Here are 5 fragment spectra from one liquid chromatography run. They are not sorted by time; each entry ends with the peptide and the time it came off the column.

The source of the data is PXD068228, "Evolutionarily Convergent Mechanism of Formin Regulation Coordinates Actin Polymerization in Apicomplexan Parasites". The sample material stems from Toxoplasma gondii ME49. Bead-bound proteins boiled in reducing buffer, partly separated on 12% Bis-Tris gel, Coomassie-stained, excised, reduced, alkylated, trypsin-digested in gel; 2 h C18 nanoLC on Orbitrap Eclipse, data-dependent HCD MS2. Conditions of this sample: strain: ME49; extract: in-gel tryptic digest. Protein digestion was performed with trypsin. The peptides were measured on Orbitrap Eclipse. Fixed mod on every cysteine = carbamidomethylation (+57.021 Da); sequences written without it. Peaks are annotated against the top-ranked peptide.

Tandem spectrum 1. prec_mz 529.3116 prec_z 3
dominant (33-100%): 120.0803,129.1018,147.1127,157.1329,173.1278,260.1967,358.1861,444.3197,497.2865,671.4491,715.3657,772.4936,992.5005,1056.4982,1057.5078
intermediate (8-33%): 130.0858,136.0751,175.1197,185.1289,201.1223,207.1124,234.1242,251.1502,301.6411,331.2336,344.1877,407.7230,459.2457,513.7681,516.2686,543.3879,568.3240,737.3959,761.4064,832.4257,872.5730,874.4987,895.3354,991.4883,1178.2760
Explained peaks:
  147.1127 y1
  260.1967 y2
  331.2336 y3
  444.3197 y4
  543.3879 y5
  671.4491 y6
  772.4936 y7
  251.1502 b2
  459.2457 b4
  715.3657 b7
  358.1861 b7++
  407.7230 b8++
  129.1018 y1-H2O
  130.0858 y1-NH3
  513.7681 b10-NH3++
Rank 1: LHAHAGQVTQVLALK (high, 99%)
RT: 41.7 min

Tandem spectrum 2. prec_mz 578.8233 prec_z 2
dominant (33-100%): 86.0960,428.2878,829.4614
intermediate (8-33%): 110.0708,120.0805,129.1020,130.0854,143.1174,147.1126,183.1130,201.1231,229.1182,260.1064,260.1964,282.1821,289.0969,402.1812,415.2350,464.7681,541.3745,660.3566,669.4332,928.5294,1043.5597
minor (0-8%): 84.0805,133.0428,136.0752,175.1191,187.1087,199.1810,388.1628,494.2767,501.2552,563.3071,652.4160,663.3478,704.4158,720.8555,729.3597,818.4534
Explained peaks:
  147.1126 y1
  260.1964 y2
  428.2878 y4
  541.3745 y5
  669.4332 y6
  829.4614 y7
  415.2350 y7++
  928.5294 y8
  464.7681 y8++
  1043.5597 y9
  229.1182 b2
  729.3597 b6
  129.1020 y1-H2O
  130.0854 y1-NH3
  201.1231 a2
  260.1064 int VC
  282.1821 int IPA
  289.0969 int CQ
  388.1628 int VCQ
  402.1812 int CQI
  84.0805 imm(K-NH3)
  86.0960 imm(L/I)
  133.0428 imm(C(cam))
Rank 1: LDVCQIPALK (high, 99%)
RT: 68.9 min

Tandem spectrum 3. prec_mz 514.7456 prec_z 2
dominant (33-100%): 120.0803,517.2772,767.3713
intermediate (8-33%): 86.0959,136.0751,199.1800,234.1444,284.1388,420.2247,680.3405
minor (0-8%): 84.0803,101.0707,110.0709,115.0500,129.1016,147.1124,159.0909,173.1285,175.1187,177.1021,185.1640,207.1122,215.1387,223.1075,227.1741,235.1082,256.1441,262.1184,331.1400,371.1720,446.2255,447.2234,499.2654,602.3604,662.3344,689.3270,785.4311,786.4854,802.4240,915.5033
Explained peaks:
  147.1124 y1
  234.1444 y2
  420.2247 y3
  517.2772 y4
  680.3405 y5
  767.3713 y6
  115.0500 b2
  262.1184 b3
  129.1016 y1-H2O
  499.2654 y4-H2O
  662.3344 y5-H2O
  331.1400 b4-H2O
  207.1122 int FS-CO
  235.1082 int FS
  256.1441 int PW-CO
  284.1388 int PW
  371.1720 int PWS
  84.0803 imm(K-NH3)
  120.0803 imm(F)
  136.0751 imm(Y)
  159.0909 imm(W)
Rank 1: GGFSYPWSK (high, 99%)
RT: 62.3 min

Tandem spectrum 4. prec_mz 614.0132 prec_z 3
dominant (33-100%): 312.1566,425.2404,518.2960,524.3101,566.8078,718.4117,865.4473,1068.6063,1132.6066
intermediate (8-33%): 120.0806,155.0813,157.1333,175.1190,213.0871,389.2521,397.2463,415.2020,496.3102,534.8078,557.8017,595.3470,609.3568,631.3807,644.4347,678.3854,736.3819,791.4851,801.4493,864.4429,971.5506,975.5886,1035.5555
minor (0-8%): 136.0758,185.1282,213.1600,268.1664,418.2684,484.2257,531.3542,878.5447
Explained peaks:
  175.1190 y1
  389.2521 y3
  518.2960 y4
  631.3807 y5
  718.4117 y6
  865.4473 y7
  1035.5555 y9
  1132.6066 y10
  566.8078 y10++
  185.1282 b2
  609.3568 b6
  975.5886 b10
  801.4493 y7-CH4SO
  971.5506 y9-CH4SO
  1068.6063 y10-CH4SO
  534.8078 y10-CH4SO++
  557.8017 y10-H2O++
  157.1333 a2
  155.0813 int PG
  213.0871 int PD
  213.1600 int VL
  268.1664 int PGL
  312.1566 int PDV
  415.2020 int PGLM(ox)
  425.2404 int LPDV
  524.3101 int PDVLV
Rank 1: ALPDVLVPGLM(ox)SIETLR (high, 99%)
RT: 109.2 min

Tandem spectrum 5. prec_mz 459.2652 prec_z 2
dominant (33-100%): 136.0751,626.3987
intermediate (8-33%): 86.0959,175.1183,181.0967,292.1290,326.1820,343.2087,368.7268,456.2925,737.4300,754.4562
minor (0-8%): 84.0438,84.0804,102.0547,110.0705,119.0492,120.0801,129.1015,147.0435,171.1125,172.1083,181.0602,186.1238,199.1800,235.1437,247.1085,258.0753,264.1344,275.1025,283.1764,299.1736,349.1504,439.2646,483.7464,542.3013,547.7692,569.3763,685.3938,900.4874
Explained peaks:
  175.1183 y1
  343.2087 y3
  456.2925 y4
  569.3763 y5
  626.3987 y6
  754.4562 y7
  292.1290 b2
  349.1504 b3
  326.1820 y3-NH3
  439.2646 y4-NH3
  737.4300 y7-NH3
  275.1025 b2-NH3
  264.1344 a2
  171.1125 int GL
  299.1736 int QGL
  84.0438 imm(Q-NH3)
  86.0959 imm(L/I)
  136.0751 imm(Y)
Rank 1: YQGLLPAR (high, 99%)
RT: 39.3 min